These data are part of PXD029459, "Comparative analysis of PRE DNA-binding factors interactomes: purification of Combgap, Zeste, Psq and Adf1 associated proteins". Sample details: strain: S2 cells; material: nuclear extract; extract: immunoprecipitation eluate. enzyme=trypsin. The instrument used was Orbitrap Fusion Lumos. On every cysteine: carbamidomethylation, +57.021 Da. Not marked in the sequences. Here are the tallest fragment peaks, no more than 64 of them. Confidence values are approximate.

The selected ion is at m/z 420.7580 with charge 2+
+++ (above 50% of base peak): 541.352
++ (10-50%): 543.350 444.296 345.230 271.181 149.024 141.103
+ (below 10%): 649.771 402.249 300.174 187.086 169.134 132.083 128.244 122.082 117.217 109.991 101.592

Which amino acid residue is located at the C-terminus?
Residue: arginine (R).

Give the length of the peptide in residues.
It contains 7 residues.

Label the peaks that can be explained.
271.181,y5^2
300.174,b2
345.230,y3
444.296,y4
541.352,y5

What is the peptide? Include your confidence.
1. LWPVIGR	fairly confident, 95%

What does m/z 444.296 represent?
m/z: 444.296 | Ion: y4 | Description: the last 4 residues (VIGR), charge 1+

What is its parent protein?
RE18101p (vir-1, Q8SZ36), residues 87 to 93 (not unique: other genes encoding it, 1).

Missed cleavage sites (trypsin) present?
It has none.

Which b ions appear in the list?
b2.